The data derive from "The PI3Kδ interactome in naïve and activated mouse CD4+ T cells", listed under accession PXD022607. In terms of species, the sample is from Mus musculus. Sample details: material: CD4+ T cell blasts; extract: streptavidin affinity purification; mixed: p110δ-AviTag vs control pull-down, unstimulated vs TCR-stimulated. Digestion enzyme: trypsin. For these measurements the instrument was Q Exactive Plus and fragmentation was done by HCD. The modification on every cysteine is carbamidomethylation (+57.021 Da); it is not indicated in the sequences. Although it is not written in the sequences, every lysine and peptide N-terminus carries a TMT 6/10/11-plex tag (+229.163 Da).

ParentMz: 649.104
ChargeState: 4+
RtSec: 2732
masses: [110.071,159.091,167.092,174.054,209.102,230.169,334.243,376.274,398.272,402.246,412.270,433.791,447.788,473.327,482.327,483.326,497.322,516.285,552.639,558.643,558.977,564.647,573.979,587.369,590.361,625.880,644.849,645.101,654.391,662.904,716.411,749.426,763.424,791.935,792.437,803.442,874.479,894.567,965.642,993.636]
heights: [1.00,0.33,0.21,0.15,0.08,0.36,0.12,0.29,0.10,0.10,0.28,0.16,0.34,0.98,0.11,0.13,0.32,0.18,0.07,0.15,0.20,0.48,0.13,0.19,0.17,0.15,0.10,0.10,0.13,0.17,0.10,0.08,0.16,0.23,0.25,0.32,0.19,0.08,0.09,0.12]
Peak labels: 110.071 = imm(H), 473.327 = y2, 230.169 = tag ion, 447.788 = b6²⁺, 159.091 = imm(W), 497.322 = b7²⁺, 803.442 = y5, 376.274 = y1, 412.270 = b5²⁺, 792.437 = b12²⁺ 13C, 791.935 = b12²⁺, 587.369 = y3, 874.479 = y6, 590.361 = b8²⁺, 763.424 = b11²⁺, 625.880 = b9²⁺, 654.391 = b10²⁺, 573.979 = b13³⁺, 993.636 = b7, 482.327 = b2-NH3, 645.101 = p-NH3⁴⁺ 13C, 644.849 = p-NH3⁴⁺, 716.411 = y4, 965.642 = a7, 209.102 = internal HA, 894.567 = b6
Sequence: RIPVQAVWAGW[+31.9898]GHASENPK
Certainty: highly likely
Molecular formula: C112[13C]8H183N31[15N]2O31
Monoisotopic mass: 2592.3967 Da
Intensity explained: 74%
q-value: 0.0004
Precursor neutral mass: 2592.387 Da
Residues the ladder does not order: R1-Q5